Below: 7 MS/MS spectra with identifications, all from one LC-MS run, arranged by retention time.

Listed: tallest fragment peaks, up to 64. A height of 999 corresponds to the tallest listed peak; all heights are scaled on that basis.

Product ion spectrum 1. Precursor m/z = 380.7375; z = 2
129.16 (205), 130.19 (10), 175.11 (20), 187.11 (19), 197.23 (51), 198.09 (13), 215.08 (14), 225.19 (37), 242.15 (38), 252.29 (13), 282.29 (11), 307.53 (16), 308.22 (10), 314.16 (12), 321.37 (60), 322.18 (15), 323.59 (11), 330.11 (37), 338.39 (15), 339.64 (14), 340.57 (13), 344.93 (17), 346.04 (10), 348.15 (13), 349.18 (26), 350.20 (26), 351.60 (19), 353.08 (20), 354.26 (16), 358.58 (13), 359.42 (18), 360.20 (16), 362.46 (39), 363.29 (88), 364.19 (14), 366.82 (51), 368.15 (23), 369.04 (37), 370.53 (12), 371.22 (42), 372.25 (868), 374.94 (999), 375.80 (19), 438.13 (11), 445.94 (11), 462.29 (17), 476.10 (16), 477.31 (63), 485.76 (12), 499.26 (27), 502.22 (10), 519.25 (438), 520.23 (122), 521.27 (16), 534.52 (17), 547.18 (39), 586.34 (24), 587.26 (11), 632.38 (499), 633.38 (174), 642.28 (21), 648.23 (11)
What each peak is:
ion	m/z
y6	632.38
y5	519.25
y6 M+1	633.38
y5 M+1	520.23
b2	242.15
b2-NH3	225.19
b6	586.34
b4-H2O	368.15
b6 M+1	587.26
What it could be: {"KLGSTVR": 0.99}
Molecular formula: C32H61N11O10
Precursor mass error: +0.2 ppm
Protein: mRNA interferase toxin RelE (relE, P0C077)
Residues: 17-23
Protein's organism: Escherichia coli
Order taken from the database: G3-V6

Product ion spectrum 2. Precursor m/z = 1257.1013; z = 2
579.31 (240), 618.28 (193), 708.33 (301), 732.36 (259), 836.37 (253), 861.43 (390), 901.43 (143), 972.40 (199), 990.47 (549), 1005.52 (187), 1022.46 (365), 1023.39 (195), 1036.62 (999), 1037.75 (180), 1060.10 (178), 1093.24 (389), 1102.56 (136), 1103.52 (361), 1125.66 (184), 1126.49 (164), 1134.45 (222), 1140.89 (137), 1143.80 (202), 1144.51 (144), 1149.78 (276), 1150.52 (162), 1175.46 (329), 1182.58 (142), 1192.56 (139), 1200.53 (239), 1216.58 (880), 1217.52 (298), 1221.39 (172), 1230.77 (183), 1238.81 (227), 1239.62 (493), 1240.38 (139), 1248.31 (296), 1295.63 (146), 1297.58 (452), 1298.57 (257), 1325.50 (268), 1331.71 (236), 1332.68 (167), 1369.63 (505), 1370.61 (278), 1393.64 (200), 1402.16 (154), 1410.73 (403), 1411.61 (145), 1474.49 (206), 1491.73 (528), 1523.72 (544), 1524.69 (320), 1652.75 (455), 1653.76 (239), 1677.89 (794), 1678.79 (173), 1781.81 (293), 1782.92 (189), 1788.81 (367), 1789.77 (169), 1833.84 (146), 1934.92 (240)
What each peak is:
ion	m/z
y17 2+	1036.62
y11	1216.58
y14	1677.89
y9	990.47
b12	1523.72
y13	1491.73
b13	1652.75
b10	1297.58
b11	1410.73
y8	861.43
y18 2+	1093.24
y15-NH3	1788.81
b8	1022.46
y10	1103.52
b12 M+1	1524.69
b6	708.33
y11 M+1	1217.52
precursor-H2O 2+	1248.31
b14	1781.81
y19 2+	1149.78
y7	732.36
b10 M+1	1298.57
b7	836.37
y16	1934.92
b5	579.31
b13 M+1	1653.76
y20 2+	1200.53
y12	1331.71
b11-NH3	1393.64
y9-H2O	972.40
b8 M+1	1023.39
y6	618.28
b14 M+1	1782.92
b8-NH3	1005.52
y14 M+1	1678.79
y15-NH3 M+1	1789.77
y12 M+1	1332.68
b11 M+1	1411.61
b9	1182.58
What it could be: {"NTLLHEQWC[+57.0215]DLLEENSVDAVK": 0.99}
Molecular formula: C108H169N29O38S
Precursor mass error: -0.9 ppm
Protein: DNA-directed RNA polymerase subunit beta' (rpoC, P0A8T8)
Residues: 861-881
Protein's organism: Escherichia coli
Order taken from the database: S16-K21

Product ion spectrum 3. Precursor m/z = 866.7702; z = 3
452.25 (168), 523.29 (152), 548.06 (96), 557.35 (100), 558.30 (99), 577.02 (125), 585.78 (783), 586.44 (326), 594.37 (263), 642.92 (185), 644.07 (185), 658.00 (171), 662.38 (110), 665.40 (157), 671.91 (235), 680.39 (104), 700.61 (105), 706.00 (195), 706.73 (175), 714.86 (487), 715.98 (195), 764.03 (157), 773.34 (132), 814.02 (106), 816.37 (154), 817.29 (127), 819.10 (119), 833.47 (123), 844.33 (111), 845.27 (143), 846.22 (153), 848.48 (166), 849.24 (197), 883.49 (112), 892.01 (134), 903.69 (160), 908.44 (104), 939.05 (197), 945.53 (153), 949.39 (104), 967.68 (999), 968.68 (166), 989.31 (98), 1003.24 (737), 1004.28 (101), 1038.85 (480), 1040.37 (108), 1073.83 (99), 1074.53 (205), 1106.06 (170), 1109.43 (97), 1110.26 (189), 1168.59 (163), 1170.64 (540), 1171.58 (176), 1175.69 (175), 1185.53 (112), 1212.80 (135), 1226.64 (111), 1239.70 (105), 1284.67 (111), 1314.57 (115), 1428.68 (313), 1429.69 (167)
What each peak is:
ion	m/z
y19 2+	967.68
y20 2+	1003.24
y21 2+	1038.85
y5	586.44
b7	594.37
y18 2+	939.05
y11	1175.69
b5	452.25
b13	1168.59
y17 2+	903.69
b8	665.40
y16 2+	846.22
b6	523.29
b26 2+	1212.80
b14	1239.70
y13 2+	680.39
b11	908.44
What it could be: {"[-17.0265]-QAVVAAAAGADFIAPSAAM[+15.9949]DGQVQAIR": 0.99}
Molecular formula: C112H180N32O37S
Precursor mass error: -0.8 ppm
Protein: Delta-aminolevulinic acid dehydratase (hemB, P0ACB2)
Residues: 150-176
Protein's organism: Escherichia coli
Order taken from the database: Q1-A5, F12-I13, P15-S16, A17-Q22, V23-I26

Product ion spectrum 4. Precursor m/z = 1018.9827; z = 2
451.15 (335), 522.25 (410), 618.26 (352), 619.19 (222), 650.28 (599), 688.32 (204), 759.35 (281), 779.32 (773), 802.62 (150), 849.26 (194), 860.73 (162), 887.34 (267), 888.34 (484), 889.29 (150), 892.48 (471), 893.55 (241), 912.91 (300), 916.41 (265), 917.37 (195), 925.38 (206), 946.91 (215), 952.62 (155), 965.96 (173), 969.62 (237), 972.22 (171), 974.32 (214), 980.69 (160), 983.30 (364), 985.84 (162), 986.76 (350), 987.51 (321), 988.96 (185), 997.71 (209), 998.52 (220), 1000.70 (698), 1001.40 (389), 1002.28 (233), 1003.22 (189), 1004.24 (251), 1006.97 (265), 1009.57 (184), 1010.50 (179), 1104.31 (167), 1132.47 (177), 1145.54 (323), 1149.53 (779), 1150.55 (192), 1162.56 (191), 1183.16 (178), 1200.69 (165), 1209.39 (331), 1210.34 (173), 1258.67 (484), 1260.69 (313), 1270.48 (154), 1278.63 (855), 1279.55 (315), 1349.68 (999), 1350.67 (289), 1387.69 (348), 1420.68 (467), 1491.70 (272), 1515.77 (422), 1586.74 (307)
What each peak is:
ion	m/z
y11	1349.68
y10	1278.63
y9	1149.53
y6	779.32
y5	650.28
b9	888.34
b12	1258.67
y7	892.48
y12	1420.68
b14	1515.77
y4	522.25
b13	1387.69
y3	451.15
b11	1145.54
y10 M+1	1279.55
b15	1586.74
y16 2+	912.91
y11 M+1	1350.67
b8	759.35
y13	1491.70
y7 M+1	893.55
y17 2+	969.62
b10-H2O	998.52
b7	688.32
y9 M+1	1150.55
b9 M+1	889.29
What it could be: {"VLADM[+15.9949]AAAEQELEQAFER": 0.99}
Molecular formula: C86H137N23O32S
Precursor mass error: -0.6 ppm
Protein: ATP-binding protein Uup (uup, P43672)
Residues: 607-624
Protein's organism: Escherichia coli
Order taken from the database: A3-M5, Q10-E11, F16-R18

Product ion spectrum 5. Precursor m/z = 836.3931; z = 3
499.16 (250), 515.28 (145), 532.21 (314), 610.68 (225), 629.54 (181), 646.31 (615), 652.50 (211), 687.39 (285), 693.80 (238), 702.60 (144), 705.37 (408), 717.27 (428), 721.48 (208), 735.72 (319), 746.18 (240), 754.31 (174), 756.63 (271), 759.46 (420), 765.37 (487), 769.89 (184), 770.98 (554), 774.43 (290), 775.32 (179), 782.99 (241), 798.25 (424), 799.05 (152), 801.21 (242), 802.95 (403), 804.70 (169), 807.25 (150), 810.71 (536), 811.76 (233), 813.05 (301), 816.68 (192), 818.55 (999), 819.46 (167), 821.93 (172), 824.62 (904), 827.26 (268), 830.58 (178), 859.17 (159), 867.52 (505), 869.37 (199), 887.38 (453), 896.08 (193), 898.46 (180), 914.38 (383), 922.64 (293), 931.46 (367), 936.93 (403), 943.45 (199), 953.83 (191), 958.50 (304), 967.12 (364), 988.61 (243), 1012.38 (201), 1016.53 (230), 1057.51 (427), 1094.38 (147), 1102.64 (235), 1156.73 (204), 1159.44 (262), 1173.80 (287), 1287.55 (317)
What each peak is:
ion	m/z
b7 or y5	646.31
y14 2+	810.71
y15 2+	867.52
b9	887.38
y6	717.27
y16 2+ or b18 2+	931.46
y17 2+	967.12
b13	1287.55
y4	532.21
b18-H2O 2+ or y16-H2O 2+	922.64
b8	774.43
b19 2+	988.61
b10	1016.53
b9-H2O	869.37
b17 2+	896.08
b8 M+1	775.32
What it could be: {"ATSSDLAQIESALNEM[+15.9949]IANNQDR": 0.90}
Molecular formula: C100H167N31O42S
Precursor mass error: -1.2 ppm
Protein: Galactonate operon transcriptional repressor (dgoR, P31460)
Residues: 117-139
Protein's organism: Escherichia coli
Order taken from the database: A1-L6, A7-Q8, S11-L13, N14-I17, A18-N19, N20-R23

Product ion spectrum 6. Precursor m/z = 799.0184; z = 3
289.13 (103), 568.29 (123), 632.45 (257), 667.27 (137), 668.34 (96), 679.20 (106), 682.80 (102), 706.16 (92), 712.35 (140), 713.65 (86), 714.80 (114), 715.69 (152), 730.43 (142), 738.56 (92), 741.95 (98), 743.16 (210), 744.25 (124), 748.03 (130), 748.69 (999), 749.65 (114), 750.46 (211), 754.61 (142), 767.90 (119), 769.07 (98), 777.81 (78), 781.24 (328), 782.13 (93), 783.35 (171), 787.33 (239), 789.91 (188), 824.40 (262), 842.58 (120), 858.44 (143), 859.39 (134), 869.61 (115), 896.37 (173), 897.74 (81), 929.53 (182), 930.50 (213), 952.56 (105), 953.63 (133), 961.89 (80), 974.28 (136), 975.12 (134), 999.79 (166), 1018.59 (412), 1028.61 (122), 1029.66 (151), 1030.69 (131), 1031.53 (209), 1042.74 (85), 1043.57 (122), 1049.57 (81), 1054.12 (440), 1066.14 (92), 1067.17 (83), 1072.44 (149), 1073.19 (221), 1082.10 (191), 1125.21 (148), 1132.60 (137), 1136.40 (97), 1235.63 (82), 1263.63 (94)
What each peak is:
ion	m/z
b18 2+	1054.12
b17 2+	1018.59
y9	1031.53
y6 or y13 2+	730.43
y6-H2O	712.35
b13-H2O 2+	767.90
y2	289.13
b11 2+	682.80
b9	1136.40
b10	1235.63
b16 2+	961.89
What it could be: {"M[+15.9949]YEFSDM[+15.9949]AEVESTLEQLANR": 0.90}
Molecular formula: C100H155N25O39S2
Precursor mass error: -0.9 ppm
Protein: UPF0502 protein YceH (yceH, P29217)
Residues: 124-143
Protein's organism: Escherichia coli
Order taken from the database: M1-E9, S12-Q16, N19-R20

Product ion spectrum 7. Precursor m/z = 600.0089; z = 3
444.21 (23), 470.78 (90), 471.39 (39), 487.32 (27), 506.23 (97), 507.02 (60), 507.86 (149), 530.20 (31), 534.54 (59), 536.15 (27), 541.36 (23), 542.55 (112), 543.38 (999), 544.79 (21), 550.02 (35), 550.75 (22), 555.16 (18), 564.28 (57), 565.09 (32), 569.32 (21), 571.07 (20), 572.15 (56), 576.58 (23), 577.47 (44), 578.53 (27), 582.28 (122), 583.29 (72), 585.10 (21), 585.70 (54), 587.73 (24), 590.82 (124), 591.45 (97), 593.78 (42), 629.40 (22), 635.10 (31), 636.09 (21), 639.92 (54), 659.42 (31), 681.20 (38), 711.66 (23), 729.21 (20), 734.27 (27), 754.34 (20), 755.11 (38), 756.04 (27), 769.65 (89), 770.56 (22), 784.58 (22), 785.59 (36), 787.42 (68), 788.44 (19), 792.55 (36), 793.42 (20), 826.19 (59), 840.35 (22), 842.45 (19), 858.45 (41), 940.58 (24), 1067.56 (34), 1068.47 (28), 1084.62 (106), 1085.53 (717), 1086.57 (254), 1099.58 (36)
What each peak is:
ion	m/z
y11-H2O 2+	582.28
y9 2+	506.23
y11 2+	591.45
y8 2+	470.78
b8	787.42
y12 2+	639.92
b9	858.45
y4	530.20
y8	940.58
y5	629.40
b8 M+1	788.44
What it could be: {"LGSVYPGIAPDVVEILR": 0.90}
Molecular formula: C83H136N20O24
Precursor mass error: +0.7 ppm
Protein: Putative uric acid sigma-54-dependent transcriptional regulator UacR (uacR, Q46802)
Residues: 466-482
Protein's organism: Escherichia coli
Order taken from the database: L1-Y5, G7-I8, P10-V12, E14-R17

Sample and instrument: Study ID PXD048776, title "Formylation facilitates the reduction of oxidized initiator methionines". Taxonomy: Escherichia coli. Sample conditions: method: C18 nanoLC, Orbitrap Fusion Lumos, positive mode, DDA CID. For digestion, trypsin was used. Fragmentation mode: CID. MS2 resolution: low (0.5 m/z tolerance).